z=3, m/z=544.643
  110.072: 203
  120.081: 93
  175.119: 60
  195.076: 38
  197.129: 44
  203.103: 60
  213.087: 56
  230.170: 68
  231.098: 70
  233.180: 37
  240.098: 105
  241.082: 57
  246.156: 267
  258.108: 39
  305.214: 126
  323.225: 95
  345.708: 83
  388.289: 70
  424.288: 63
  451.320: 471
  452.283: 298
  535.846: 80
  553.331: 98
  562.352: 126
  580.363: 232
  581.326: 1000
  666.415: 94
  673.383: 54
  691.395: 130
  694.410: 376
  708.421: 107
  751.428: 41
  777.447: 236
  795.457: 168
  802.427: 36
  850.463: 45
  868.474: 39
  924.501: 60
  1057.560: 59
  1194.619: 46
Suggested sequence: [TMTpro]-FEITEQEK[TMTpro] - confident, 99%
Modified residues: a TMTpro tag on the N-terminus and a TMTpro tag on K8 | Molecular formula: C61[13C]14H120N12[15N]4O23 | Theoretical neutral mass: 1630.9063 Da | Backbone bonds with an ion: 7 of 7
Identified fragments: 120.08 = imm F, 203.10 = internal TE-CO, 213.09 = internal TE-H2O, 231.10 = internal TE, 240.10 = internal EQ-H2O, 258.11 = internal EQ, 305.21 = cleaved tag, 345.71 = y3-H2O^2, 424.29 = a1, 451.32 = y1, 452.28 = b1, 553.33 = a2, 562.35 = y2-H2O, 580.36 = y2, 581.33 = b2, 666.42 = a3, 691.40 = y3-NH3, 694.41 = b3, 708.42 = y3, 777.45 = b4-H2O, 795.46 = b4, 924.50 = b5

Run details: The analysed material came from Python bivittatus. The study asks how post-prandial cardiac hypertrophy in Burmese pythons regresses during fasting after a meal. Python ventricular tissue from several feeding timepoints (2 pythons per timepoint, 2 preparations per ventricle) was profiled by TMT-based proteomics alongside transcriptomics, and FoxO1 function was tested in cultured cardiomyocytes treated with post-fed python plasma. Conditions of this sample: material: heart ventricle tissue; mixed: pooled feeding timepoints (TMT multiplex). The proteins were cleaved with trypsin. MS instrument: Q Exactive HF-X. Multiply charged fragments may be listed at their singly charged m/z, since the data were charge-deconvoluted.